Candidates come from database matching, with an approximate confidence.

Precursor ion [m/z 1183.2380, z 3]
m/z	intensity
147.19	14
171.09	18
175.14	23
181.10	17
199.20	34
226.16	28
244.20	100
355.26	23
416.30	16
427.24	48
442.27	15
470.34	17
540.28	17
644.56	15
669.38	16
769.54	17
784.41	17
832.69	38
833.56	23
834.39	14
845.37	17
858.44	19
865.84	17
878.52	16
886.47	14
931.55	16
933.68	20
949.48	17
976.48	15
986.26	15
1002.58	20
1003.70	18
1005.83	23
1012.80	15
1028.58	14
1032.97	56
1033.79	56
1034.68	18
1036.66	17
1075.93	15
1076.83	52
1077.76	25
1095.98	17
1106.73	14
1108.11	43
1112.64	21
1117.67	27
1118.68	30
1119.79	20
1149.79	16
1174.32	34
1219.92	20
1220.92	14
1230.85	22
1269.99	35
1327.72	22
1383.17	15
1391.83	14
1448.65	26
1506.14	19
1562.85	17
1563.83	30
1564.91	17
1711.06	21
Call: LLPTLDLEDVNTAQTTTHIDDEYAYAGVEDPK
Confidence: 0.90
Lower-ranked matches: nothing close
Modified residues: none
Chemical formula: C155H239N37O58
Matched intensity: 32%
Cleavages seen: 13 of 31
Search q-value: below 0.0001
Taxon: Toxoplasma gondii
Precursor neutral mass: 3546.692 Da
Residues whose order the peaks leave open: P3-L5, E8-D9, N11-A13, T15-Y23, Y25-A26, G27-D30
Interpreted peaks: 244.20 is y2 | 1076.83 is y19²⁺ | 1108.11 is y30³⁺ | 1269.99 is y23²⁺ | 199.20 is a2 | 226.16 is y2-H2O | 1448.65 is y26²⁺ | 1112.64 is y10 or y20²⁺ | 1219.92 is y22²⁺ | 1506.14 is y27²⁺ | 949.48 is y9 | 931.55 is y9-H2O | 878.52 is y8 | 1012.80 is y18²⁺ | 644.56 is y6 | 1391.83 is y25²⁺ | 147.19 is y1

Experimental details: The sample is from Toxoplasma gondii. Digestion: trypsin. Instrument used: Orbitrap Eclipse. Fragments were measured at unit resolution, so match them within 0.5 m/z.